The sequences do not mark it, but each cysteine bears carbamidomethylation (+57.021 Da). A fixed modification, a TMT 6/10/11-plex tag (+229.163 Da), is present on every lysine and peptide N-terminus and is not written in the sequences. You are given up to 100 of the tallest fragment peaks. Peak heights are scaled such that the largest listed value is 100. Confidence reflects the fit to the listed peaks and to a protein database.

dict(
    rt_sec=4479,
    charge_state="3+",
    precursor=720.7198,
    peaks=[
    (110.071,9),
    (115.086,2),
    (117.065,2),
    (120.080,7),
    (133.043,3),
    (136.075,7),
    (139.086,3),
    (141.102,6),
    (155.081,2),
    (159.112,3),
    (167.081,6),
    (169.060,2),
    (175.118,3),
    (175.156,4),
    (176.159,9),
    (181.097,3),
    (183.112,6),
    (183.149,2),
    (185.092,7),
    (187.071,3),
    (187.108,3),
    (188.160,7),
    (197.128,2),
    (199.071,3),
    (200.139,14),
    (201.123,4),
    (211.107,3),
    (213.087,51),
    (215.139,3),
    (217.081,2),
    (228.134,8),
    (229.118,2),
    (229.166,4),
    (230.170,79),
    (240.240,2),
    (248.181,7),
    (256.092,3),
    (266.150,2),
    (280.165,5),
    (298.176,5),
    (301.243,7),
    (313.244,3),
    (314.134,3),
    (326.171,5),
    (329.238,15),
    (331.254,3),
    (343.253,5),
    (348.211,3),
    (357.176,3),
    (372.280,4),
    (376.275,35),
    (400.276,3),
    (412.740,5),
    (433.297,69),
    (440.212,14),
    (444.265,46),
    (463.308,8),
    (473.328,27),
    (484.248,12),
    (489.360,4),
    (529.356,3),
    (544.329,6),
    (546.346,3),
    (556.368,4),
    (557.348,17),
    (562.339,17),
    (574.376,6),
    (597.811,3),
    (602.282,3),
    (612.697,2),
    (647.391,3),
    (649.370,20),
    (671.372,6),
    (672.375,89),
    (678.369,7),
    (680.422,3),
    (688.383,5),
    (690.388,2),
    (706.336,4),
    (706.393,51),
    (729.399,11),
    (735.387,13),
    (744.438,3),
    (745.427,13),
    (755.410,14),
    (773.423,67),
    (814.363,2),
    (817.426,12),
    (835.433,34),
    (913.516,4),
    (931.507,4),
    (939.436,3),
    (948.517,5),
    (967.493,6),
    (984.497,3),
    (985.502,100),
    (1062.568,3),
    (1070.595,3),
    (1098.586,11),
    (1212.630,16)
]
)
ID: VDIDTPDINIEGSEGK (prob. 0.99)
Modifications: only the fixed ones
Elemental formula: C87[13C]8H156N20[15N]2O34
Monoisotopic mass: 2159.1363 Da
Precursor mass error: +0.6 ppm
Matched intensity: 75%
Bond coverage: 14 of 15
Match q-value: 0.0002
Source protein: Neuroblast differentiation-associated protein AHNAK (AHNAK, Q09666)
Peak assignments:
- 169.060: internal-EG-H2O
- 185.092: internal-PD-CO
- 187.071: internal-EG
- 199.071: internal-DT-H2O
- 200.139: internal-IN-CO
- 201.123: internal-DI-CO
- 213.087: internal-PD
- 217.081: internal-DT
- 228.134: internal-IN
- 229.118: internal-DI
- 230.170: tag ion
- 301.243: a1
- 314.134: internal-DTP
- 326.171: internal-PDI
- 329.238: b1
- 357.176: internal-NIE
- 376.275: y1
- 433.297: y2
- 440.212: internal-PDIN
- 444.265: b2
- 529.356: a3
- 544.329: y3-H2O
- 557.348: b3
- 562.339: y3
- 649.370: y4
- 672.375: b4
- 688.383: y5-H2O
- 706.393: y5
- 745.427: a5
- 755.410: b5-H2O
- 773.423: b5
- 817.426: y6-H2O
- 835.433: y6
- 948.517: y7
- 967.493: b7-H2O
- 985.502: b7
- 1062.568: y8
- 1070.595: a8
- 1098.586: b8
- 1212.630: b9

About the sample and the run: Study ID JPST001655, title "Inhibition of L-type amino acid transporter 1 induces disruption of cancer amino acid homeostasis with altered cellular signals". Species: Homo sapiens. The sample: material: biliary tract cancer cells; strain: KKU-213; time: 30 min; extract: Fe(III)-IMAC phosphopeptide enrichment. Protein cleavage by trypsin. What were the spectra measured on? Q Exactive.